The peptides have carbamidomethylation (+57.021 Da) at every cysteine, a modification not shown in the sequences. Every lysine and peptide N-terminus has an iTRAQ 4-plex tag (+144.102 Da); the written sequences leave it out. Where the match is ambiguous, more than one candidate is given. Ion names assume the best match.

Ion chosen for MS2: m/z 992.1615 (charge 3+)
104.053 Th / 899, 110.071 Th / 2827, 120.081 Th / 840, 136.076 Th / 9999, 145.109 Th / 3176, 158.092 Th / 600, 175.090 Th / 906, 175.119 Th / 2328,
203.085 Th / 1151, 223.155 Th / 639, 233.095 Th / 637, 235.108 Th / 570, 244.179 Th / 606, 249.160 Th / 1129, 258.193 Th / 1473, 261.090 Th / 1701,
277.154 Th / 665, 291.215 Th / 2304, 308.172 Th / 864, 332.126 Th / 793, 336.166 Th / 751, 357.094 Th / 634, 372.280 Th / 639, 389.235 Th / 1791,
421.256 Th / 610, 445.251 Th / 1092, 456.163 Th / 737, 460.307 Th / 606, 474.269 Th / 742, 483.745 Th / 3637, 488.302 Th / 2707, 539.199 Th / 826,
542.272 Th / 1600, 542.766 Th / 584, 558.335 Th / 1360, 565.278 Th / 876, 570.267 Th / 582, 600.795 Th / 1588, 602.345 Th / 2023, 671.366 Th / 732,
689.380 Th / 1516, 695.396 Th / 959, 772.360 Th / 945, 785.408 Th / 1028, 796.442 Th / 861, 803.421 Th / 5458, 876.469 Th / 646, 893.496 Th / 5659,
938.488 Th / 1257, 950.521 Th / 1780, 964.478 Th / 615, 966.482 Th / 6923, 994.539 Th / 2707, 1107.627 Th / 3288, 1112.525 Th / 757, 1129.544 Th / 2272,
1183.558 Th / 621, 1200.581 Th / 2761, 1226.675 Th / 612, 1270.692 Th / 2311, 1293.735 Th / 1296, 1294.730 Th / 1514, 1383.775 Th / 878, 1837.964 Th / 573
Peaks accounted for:
ion	m/z
y1 +R	175.119
y4 +QAA	445.251
y5 +I	558.335
y6 +H	695.396
y7 +T	796.442
y8 +P	893.496
y9 +T	994.539
y10 +I	1107.627
y11 +Y	1270.692
y12 +L	1383.775
b1 +I	258.193
b2 +M	389.235
b3 +V	488.302
b4 +N	602.345
b5 +S	689.380
b6 +N	803.421
b7 +Y	966.482
b8 +Y	1129.544
b9 +A	1200.581
y1-NH3	158.092
y8-NH3	876.469
b5-H2O	671.366
b6-H2O	785.408
b8-NH3	1112.525
b9-NH3	1183.558
a3	460.307
a7	938.488
internal AM-CO	175.090
internal AM	203.085
internal ME-CO	233.095
internal YA	235.108
internal LY-CO	249.160
internal ME	261.090
internal LY	277.154
internal AME	332.126
internal PTH	336.166
immonium M	104.053
immonium H	110.071
immonium Y	136.076
tag ion	145.109
Proposed peptide: IMVNSNYYAMEMLYITPTHIQAAR, 0.99
Formula: C130[13C]3H208N33[15N]O37S3
Calculated mass: 2973.4673 Da
Mass error: -1.5 ppm
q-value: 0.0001
Organism: Mus musculus
Neutral mass: 2973.463 Da

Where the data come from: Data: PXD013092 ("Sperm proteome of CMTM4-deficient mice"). The analysed material came from Mus musculus. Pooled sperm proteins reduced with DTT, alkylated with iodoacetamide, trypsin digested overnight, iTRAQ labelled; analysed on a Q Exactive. Recorded for this sample: material: sperm; itraq mix: Cmtm4 knockout and wild type. Protein cleavage by trypsin. Instrument used: Q Exactive.